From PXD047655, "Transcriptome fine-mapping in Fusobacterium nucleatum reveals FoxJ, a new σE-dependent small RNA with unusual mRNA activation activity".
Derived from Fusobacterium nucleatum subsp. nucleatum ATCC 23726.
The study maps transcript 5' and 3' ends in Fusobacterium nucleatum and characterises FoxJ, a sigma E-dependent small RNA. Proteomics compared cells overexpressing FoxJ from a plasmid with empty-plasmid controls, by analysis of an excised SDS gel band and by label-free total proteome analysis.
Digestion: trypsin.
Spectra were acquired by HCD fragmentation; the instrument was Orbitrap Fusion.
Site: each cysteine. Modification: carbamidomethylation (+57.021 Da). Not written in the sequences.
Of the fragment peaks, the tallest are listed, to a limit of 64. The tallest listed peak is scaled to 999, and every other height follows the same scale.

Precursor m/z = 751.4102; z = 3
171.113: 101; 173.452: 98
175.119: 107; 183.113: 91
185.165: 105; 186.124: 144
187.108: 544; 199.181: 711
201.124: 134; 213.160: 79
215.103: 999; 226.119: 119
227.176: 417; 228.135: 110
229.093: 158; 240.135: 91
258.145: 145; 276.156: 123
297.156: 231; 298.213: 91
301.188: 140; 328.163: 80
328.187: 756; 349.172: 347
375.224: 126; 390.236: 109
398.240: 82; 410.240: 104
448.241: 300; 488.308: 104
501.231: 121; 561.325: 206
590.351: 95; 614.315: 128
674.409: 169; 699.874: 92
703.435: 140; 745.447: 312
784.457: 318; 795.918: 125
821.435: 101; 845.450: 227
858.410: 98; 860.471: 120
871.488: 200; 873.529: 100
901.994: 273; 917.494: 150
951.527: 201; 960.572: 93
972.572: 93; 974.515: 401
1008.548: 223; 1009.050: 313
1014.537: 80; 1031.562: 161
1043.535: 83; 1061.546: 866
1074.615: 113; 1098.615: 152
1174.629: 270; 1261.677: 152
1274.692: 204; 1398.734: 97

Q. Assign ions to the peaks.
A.
276.16 y_2
375.22 y_3
488.31 y_4
784.46 y_7
871.49 y_8
1098.62 y_10
1261.68 y_11
1398.73 y_12
699.87 y_12^2+
821.44 y_15^2+
171.11 b_2
398.24 b_4
258.15 y_2-H2O
1061.55 y_20-NH3^2+
974.52 b_10-NH3
297.16 internal PAQ
328.16 internal NNV
410.24 internal PAQL

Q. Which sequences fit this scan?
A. LGINNVTAAHYNLSPAQLVEK (99%)

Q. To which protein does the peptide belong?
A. Phosphoenolpyruvate carboxykinase (ATP) (pckA, Q8REI2), residues 7 to 27.

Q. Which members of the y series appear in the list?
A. y2, y3, y4, y7, y8, y10, y11, y12 and y15.

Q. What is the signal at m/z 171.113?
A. The m/z 171.113 peak is b_2, meaning the first 2 residues (LG), charge 1+.